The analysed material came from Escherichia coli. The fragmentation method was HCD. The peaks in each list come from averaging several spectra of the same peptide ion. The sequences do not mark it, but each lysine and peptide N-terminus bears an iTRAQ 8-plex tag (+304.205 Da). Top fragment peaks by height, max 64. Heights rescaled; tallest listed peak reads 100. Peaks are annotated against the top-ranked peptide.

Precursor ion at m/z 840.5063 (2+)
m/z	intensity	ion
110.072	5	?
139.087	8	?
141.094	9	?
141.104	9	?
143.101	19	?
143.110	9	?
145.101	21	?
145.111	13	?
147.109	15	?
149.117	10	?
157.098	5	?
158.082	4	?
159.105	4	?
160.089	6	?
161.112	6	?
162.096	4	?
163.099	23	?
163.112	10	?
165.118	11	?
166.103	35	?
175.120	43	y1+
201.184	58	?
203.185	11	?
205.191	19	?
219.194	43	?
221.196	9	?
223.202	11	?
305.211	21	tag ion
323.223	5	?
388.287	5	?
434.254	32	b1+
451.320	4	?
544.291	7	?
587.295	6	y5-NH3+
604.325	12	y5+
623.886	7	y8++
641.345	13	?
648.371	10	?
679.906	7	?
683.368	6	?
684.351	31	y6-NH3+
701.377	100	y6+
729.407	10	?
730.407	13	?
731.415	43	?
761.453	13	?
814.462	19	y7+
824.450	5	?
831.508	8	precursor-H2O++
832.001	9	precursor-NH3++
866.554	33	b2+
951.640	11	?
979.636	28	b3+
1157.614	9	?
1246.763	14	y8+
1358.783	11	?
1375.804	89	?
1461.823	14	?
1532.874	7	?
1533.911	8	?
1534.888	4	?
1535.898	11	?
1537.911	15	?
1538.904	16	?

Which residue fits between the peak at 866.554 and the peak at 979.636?
Observed difference: 113.082. Matching residue: leucine or isoleucine (L/I). Residue mass: 113.084.

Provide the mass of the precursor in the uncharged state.
The neutral mass is 1678.998 Da, from (m/z − 1.00728) × 2.

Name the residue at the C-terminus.
It is arginine (R).

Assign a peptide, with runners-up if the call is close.
EKLPPGFQR (99%)

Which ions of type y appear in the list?
y1, y5, y6, y7 and y8.